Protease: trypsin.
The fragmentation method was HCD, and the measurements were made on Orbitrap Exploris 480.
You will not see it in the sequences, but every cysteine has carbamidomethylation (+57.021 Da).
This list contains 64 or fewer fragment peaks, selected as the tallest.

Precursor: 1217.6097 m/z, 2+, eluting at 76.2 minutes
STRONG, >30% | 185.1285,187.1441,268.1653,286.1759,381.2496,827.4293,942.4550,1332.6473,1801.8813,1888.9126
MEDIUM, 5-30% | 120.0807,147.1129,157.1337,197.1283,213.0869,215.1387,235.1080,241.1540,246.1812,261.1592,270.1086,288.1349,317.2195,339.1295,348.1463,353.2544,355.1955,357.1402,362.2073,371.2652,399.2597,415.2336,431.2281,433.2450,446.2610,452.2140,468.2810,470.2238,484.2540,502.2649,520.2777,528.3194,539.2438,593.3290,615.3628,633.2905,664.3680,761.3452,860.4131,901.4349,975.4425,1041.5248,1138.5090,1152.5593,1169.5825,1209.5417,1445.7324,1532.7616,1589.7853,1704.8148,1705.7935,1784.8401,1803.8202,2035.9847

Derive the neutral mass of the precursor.
(m/z − 1.00728) × 2 = 2433.205 Da.

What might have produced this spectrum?
AITIFSPDGSLYQVDYAFEAVK - 99%

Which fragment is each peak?
y1 at 147.1129, y2 at 246.1812, y3 at 317.2195, y4 at 446.2610, y5 at 593.3290, y6 at 664.3680, y7 at 827.4293, y8 at 942.4550, y9 at 1041.5248, y10 at 1169.5825, y11 at 1332.6473, y12 at 1445.7324, y13 at 1532.7616, y14 at 1589.7853, y15 at 1704.8148, y16^2+ at 901.4349, y17 at 1888.9126, b2 at 185.1285, b3 at 286.1759, b4 at 399.2597, y10-NH3 at 1152.5593, y16-NH3 at 1784.8401, b3-H2O at 268.1653, b4-H2O at 381.2496, b5-H2O at 528.3194, a2 at 157.1337, a4 at 371.2652, internal-IT-CO at 187.1441, internal-IT-H2O at 197.1283, internal-PD at 213.0869, internal-IT at 215.1387, internal-FS at 235.1080, internal-IF at 261.1592, internal-PDG at 270.1086, internal-SPDG at 357.1402, internal-TIF at 362.2073, internal-PDGSL at 470.2238, internal-PDGSLY at 633.2905, immonium F at 120.0807

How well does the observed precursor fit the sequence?
Using the theoretical m/z of 1217.6125, one obtains an error of -2.3 ppm.

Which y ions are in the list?
y1, y2, y3, y4, y5, y6, y7, y8, y9, y10, y11, y12, y13, y14, y15, y16 and y17.

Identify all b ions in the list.
b2, b3 and b4.

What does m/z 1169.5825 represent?
The peak at m/z 1169.5825 is the ion y10, which here means the last 10 residues (QVDYAFEAVK), charge 1+.